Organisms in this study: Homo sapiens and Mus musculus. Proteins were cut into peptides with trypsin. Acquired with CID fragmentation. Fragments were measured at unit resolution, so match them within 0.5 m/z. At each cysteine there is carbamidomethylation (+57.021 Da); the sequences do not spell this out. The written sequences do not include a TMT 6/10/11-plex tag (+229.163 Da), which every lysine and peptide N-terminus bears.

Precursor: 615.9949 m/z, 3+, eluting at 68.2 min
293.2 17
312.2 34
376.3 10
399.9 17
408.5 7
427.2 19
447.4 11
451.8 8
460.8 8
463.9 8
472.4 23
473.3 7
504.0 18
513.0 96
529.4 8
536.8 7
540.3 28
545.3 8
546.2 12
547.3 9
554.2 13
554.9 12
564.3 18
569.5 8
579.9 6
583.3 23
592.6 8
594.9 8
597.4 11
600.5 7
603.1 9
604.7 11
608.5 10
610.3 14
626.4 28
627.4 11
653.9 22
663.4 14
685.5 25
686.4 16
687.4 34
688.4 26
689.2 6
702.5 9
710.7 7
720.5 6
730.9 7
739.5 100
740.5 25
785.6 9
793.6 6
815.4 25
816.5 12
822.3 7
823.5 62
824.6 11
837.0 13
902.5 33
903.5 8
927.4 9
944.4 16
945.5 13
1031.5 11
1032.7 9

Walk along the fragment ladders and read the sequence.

The precursor ion (m/z 615.9949, charge 3+) has a neutral mass of 1844.963 Da.

y ions read from the C-terminal end; the starting point is water plus a proton (19.018):
y2 312.2: +293.2 = possibly H + R
y3 427.2: +115.0 = D
y4 540.3: +113.1 = L/I
y5 687.4: +147.1 = F
y6 815.4: +128.0 = Q
y7 944.4: +129.0 = E
Spacing between the final y ion and MH+: 901.6 = an unresolved gap

b series, N-terminal residue first, counted from a proton (1.007):
b2 472.4: +471.4 = possibly E + L/I, or N + Q, after taking off the terminal +229.16
b3 569.5: +97.1 = P
b4 626.4: +56.9 = G
b5 739.5: +113.1 = L/I
b6 902.5: +163.0 = Y
b7 1031.5: +129.0 = E

Sequence with mass gaps: <gap 471.4>PGLYEQFLD<gap 293.2>. L stands for leucine or isoleucine, which have the same mass.

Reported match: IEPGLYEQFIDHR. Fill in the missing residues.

(tmt)-IE accounts for the 471.4 gap (calc. 471.290).
HR accounts for the 293.2 gap (calc. 293.160).
Calculated mass 1844.962 Da; observed 1844.963 Da.

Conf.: 0.99
Fragment ions: 312.2 is y(2)+, 408.5 is y(6)++, 427.2 is y(3)+, 451.8 is b(6)++, 463.9 is y(7)-H2O++, 472.4 is b(2)+, 473.3 is b(2)+ isotope, 540.3 is y(4)+, 545.3 is y(8)-H2O++, 554.2 is y(8)++, 569.5 is b(3)+, 610.3 is prec-H2O+++, 626.4 is b(4)+, 627.4 is b(4)+ isotope, 653.9 is b(9)++, 687.4 is y(5)+, 710.7 is b(10)++, 739.5 is b(5)+, 740.5 is b(5)+ isotope, 815.4 is y(6)+, 816.5 is y(6)+ isotope, 902.5 is b(6)+, 903.5 is b(6)+ isotope, 944.4 is y(7)+, 1031.5 is b(7)+, 1032.7 is b(7)+ isotope